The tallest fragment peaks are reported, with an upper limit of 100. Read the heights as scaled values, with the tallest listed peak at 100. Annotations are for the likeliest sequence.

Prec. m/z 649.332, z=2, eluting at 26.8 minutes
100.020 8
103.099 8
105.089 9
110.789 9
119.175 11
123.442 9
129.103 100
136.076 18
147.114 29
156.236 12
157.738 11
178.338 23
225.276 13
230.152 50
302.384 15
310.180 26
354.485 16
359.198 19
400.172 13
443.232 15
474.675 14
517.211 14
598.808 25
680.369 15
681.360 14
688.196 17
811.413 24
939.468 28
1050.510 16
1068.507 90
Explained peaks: y1 +K = 147.114, y2 +Y = 310.180, y5 +QEI = 680.369, y6 +M = 811.413, y7 +Q = 939.468, y8 +E = 1068.507, y9^2 +K = 598.808, b2 +TK = 230.152, b3 +E = 359.198, y1-H2O = 129.103, y8-H2O = 1050.510, internal EQMQ = 517.211, immonium Y = 136.076
Best match: TKEQMQEIYK
Probability: 99%
Modified residues: none
Chemical formula: C56H92N14O19S
Share of listed intensity explained: 68%
Cleavages seen: 7 of 9
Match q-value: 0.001

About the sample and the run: The peptides come from proteins digested with trypsin. Fragmentation: HCD; instrument: Orbitrap Fusion Lumos.